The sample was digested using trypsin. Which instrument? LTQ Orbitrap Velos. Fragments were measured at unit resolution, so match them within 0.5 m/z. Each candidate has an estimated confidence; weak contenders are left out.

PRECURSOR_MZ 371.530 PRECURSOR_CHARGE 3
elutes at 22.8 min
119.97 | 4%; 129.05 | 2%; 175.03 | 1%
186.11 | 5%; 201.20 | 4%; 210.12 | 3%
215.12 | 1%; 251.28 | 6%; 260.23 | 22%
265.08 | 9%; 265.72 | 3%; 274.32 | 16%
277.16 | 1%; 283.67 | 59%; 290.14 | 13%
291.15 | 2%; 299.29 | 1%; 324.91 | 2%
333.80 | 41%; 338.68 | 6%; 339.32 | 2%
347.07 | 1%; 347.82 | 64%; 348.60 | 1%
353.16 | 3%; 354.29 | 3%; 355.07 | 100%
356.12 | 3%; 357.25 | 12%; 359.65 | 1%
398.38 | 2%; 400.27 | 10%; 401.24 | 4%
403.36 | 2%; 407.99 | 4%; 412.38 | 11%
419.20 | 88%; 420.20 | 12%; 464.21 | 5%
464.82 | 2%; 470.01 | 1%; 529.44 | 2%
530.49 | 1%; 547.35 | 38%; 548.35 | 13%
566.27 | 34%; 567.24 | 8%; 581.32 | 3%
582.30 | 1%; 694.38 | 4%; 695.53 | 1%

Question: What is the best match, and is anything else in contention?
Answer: GKITFFEDR
Conf.: 0.99

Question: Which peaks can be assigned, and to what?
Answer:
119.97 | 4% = imm(F); 129.05 | 2% = unknown; 175.03 | 1% = unknown
186.11 | 5% = b2; 201.20 | 4% = unknown; 210.12 | 3% = y3++
215.12 | 1% = unknown; 251.28 | 6% = unknown; 260.23 | 22% = unknown
265.08 | 9% = b5-H2O++; 265.72 | 3% = unknown; 274.32 | 16% = b5++
277.16 | 1% = unknown; 283.67 | 59% = y4++; 290.14 | 13% = y2
291.15 | 2% = unknown; 299.29 | 1% = unknown; 324.91 | 2% = unknown
333.80 | 41% = unknown; 338.68 | 6% = b6-H2O++; 339.32 | 2% = unknown
347.07 | 1% = unknown; 347.82 | 64% = b6++; 348.60 | 1% = unknown
353.16 | 3% = unknown; 354.29 | 3% = unknown; 355.07 | 100% = unknown
356.12 | 3% = unknown; 357.25 | 12% = y5++; 359.65 | 1% = unknown
398.38 | 2% = unknown; 400.27 | 10% = b4; 401.24 | 4% = unknown
403.36 | 2% = unknown; 407.99 | 4% = unknown; 412.38 | 11% = b7++
419.20 | 88% = y3; 420.20 | 12% = y3 M+1; 464.21 | 5% = y7++
464.82 | 2% = unknown; 470.01 | 1% = unknown; 529.44 | 2% = unknown
530.49 | 1% = unknown; 547.35 | 38% = b5; 548.35 | 13% = b5 M+1
566.27 | 34% = y4; 567.24 | 8% = y4 M+1; 581.32 | 3% = unknown
582.30 | 1% = unknown; 694.38 | 4% = b6; 695.53 | 1% = b6 M+1

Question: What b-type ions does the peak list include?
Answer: b2, b4, b5, b6 and b7.

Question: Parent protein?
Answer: Gamma-crystallin B (Crygb, P04344), residues 2 to 10 (shared; other genes: 1).

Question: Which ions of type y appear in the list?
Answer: y2, y3, y4, y5 and y7.

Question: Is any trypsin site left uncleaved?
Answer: Count: 1. Location: after K2.